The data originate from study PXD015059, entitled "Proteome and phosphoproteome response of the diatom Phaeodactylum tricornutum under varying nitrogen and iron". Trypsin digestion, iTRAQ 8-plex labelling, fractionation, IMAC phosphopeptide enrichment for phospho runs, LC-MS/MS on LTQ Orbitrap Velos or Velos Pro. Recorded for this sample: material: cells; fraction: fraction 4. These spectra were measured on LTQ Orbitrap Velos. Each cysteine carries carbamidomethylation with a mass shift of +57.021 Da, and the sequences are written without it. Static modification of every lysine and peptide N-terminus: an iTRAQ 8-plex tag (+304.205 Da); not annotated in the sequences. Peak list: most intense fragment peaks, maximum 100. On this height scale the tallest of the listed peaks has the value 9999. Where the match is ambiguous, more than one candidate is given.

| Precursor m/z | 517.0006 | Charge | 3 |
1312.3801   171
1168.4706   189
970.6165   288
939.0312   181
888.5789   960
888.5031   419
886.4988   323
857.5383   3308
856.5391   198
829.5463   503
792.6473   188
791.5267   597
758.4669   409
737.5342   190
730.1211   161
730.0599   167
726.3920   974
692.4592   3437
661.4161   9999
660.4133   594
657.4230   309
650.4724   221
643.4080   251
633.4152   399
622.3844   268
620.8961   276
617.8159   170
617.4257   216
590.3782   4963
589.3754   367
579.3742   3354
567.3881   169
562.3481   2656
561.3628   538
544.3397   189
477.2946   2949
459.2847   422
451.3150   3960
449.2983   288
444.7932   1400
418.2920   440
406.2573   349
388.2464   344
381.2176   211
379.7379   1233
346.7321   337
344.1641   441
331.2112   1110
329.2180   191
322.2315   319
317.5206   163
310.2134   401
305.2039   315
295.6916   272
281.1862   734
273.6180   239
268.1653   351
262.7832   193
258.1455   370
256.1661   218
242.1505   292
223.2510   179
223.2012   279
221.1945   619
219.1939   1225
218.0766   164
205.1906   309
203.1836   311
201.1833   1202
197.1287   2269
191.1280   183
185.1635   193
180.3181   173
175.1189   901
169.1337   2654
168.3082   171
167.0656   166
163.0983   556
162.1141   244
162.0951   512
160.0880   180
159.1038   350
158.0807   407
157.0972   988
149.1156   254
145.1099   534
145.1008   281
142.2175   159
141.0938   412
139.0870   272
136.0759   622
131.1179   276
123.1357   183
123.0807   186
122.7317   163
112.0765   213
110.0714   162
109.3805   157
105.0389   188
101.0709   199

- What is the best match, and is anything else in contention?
  TALAPVIQK (very strong, 99%)

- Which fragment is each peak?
  451.3150 is y(1), 579.3742 is y(2), 692.4592 is y(3), 346.7321 is y(3)++, 791.5267 is y(4), 888.5789 is y(5), 444.7932 is y(5)++, 406.2573 is b(1), 477.2946 is b(2), 590.3782 is b(3), 661.4161 is b(4), 758.4669 is b(5), 857.5383 is b(6), 970.6165 is b(7), 561.3628 is y(2)-H2O, 562.3481 is y(2)-NH3, 459.2847 is b(2)-H2O, 643.4080 is b(4)-H2O, 449.2983 is a(2), 633.4152 is a(4), 829.5463 is a(6), 169.1337 is int(PV-CO), 197.1287 is int(PV), 242.1505 is int(IQ), 256.1661 is int(ALA), 268.1653 is int(APV), 310.2134 is int(PVI), 101.0709 is immonium Q

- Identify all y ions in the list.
  y1, y2, y3, y4 and y5.

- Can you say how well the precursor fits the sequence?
  A theoretical m/z of 517.0026 puts the error at -3.9 ppm.